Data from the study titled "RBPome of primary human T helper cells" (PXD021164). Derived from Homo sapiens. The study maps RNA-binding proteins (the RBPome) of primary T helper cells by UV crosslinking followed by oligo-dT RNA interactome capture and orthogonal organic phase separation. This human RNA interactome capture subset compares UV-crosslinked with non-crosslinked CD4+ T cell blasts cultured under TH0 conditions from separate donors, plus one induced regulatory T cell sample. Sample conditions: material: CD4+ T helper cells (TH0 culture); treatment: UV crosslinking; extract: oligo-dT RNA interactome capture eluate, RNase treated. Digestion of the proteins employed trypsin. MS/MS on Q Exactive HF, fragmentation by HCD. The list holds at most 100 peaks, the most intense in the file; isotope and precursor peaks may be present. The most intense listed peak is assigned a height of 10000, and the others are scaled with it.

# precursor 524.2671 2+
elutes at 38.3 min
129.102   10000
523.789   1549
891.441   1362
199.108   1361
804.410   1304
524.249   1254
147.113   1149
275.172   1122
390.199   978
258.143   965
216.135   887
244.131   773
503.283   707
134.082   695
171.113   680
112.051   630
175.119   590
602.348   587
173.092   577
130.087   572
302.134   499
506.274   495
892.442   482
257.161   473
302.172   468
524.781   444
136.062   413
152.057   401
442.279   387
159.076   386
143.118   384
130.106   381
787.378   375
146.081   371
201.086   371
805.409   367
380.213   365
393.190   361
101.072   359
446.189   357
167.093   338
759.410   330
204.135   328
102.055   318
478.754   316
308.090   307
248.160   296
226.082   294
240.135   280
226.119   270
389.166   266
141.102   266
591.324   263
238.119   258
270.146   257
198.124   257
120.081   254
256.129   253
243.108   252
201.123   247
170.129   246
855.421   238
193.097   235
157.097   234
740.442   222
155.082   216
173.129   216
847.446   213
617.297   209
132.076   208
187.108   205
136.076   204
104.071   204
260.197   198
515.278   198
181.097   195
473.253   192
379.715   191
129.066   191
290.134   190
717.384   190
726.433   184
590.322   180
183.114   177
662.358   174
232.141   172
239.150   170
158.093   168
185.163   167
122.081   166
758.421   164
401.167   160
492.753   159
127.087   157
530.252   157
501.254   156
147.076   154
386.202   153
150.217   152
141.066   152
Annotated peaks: imm Q at 101.072 | a1 at 129.102 | y1-NH3 at 130.087 | a1 isotope at 130.106 | y1 at 147.113 | b1 at 157.097 | a2 at 216.135 | b2-H2O at 226.119 | b2 at 244.131 | y2-H2O at 257.161 | y2-NH3 at 258.143 | y2 at 275.172 | int. SDV at 302.134 | int. SSDV at 389.166 | y3 at 390.199 | b4 at 446.189 | y4 at 503.283 | y5 at 602.348 | y6 at 717.384 | y7-NH3 at 787.378 | y7 at 804.410 | y7 isotope at 805.409 | y8 at 891.441 | y8 isotope at 892.442
What it could be:
- [+57.0215]-VSSDVIDQK [very likely, 85%]
Modified residues: carbamidomethylation on the N-terminus
Monoisotopic mass: 1046.5244 Da
Explained intensity: 50%
Bond coverage: 8 of 8
Source protein: Eukaryotic translation initiation factor 3 subunit L (EIF3L, Q9Y262)
Location: 79-87
Taxon: Homo sapiens
Measured neutral mass: 1046.520 Da
Order taken from the database: none